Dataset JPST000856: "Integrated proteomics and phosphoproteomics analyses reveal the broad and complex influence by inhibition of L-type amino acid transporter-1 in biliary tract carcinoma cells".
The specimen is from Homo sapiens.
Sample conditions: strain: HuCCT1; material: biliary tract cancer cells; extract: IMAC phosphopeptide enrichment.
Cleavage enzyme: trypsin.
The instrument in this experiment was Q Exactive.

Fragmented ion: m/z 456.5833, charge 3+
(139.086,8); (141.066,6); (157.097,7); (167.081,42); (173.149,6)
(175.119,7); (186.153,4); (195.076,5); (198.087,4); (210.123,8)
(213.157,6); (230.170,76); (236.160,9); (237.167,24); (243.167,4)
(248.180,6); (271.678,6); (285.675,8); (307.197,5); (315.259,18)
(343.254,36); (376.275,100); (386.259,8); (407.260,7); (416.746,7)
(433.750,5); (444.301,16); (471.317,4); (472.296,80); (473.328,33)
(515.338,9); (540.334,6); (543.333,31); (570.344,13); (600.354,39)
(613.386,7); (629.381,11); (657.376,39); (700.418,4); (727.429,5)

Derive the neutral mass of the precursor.
The expression (m/z − 1.00728) × 3 evaluates to 1366.728 Da.

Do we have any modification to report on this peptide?
Yes, list a TMT 6/10/11-plex tag on the N-terminus, phosphorylation on S7 and a TMT 6/10/11-plex tag on K9.

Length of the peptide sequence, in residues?
Residue count: 9.

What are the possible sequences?
(+229.16)-LEAGGAS(+79.97)PK(+229.16) (0.99)

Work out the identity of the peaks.
| m/z | ion |
|---|---|
| 376.275 | y1 |
| 473.328 | y2 |
| 237.167 | y2++ |
| 343.254 | b1 |
| 472.296 | b2 |
| 543.333 | b3 |
| 600.354 | b4 |
| 657.376 | b5 |
| 271.678 | y3-H3PO4++ |
| 613.386 | y4-H3PO4 |
| 307.197 | y4-H3PO4++ |
| 727.429 | y6-H3PO4 |
| 315.259 | a1 |
| 444.301 | a2 |
| 515.338 | a3 |
| 629.381 | a5 |
| 230.170 | cleaved tag |

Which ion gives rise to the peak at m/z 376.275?
The m/z 376.275 peak is y1, meaning the last residue (K), charge 1+.